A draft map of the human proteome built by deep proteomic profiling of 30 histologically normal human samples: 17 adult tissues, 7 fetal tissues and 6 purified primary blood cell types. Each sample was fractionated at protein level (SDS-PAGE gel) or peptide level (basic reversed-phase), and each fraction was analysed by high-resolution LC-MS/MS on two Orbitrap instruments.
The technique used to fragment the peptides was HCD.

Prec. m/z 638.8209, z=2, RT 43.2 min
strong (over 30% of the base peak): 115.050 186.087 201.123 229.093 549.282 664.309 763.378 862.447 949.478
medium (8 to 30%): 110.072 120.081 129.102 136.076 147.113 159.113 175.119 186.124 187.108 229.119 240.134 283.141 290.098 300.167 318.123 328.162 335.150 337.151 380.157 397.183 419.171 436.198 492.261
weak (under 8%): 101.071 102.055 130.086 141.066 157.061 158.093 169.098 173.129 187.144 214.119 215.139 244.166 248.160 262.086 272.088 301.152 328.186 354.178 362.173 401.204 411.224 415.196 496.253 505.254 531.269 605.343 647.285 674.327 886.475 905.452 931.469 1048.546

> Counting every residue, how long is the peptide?
Length: 11 residues.

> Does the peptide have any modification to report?
Modified: yes (carbamylation on the N-terminus and carbamidomethylation on C10).

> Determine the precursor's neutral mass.
It is 1275.627 Da, since (m/z − 1.00728) × 2 gives that value.

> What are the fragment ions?
y1 +R 175.119, y2 +C[Carbamidomethyl] 335.150, y3 +T 436.198, y4 +L 549.282, y5 +D 664.309, y6 +V 763.378, y7 +V 862.447, y8 +S 949.478, y9 +V 1048.546, b1 +[Carbamyl]-A 115.050, b2 +N 229.093, b3 +V 328.162, b4 +S 415.196, y1-NH3 158.093, y2-NH3 318.123, y3-NH3 419.171, y4-H2O 531.269, y5-NH3 647.285, y8-H2O 931.469, b4-H2O 397.183, b5-H2O 496.253, a3 300.167, internal VS-CO 159.113, internal VS-H2O 169.098, internal NV-CO 186.124, internal VS 187.108, internal LT-CO 187.144, internal DL-CO 201.123, internal NV 214.119, internal LT 215.139, internal DL 229.119, internal TC[Carbamidomethyl] 262.086, internal NVS-H2O 283.141, internal NVS 301.152, internal VDL 328.186, internal SVVD 401.204

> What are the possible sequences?
[Carbamyl]-ANVSVVDLTC[Carbamidomethyl]R (near certain, 99%)

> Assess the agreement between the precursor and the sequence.
A theoretical m/z of 638.8193 puts the error at +2.4 ppm.

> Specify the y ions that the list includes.
y1, y2, y3, y4, y5, y6, y7, y8 and y9.

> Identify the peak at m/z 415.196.
The ion at m/z 415.196 is b4, corresponding to the first 4 residues (ANVS), charge 1+.

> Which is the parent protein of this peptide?
Glyceraldehyde-3-phosphate dehydrogenase (GAPDH, P04406), residues 238 to 248.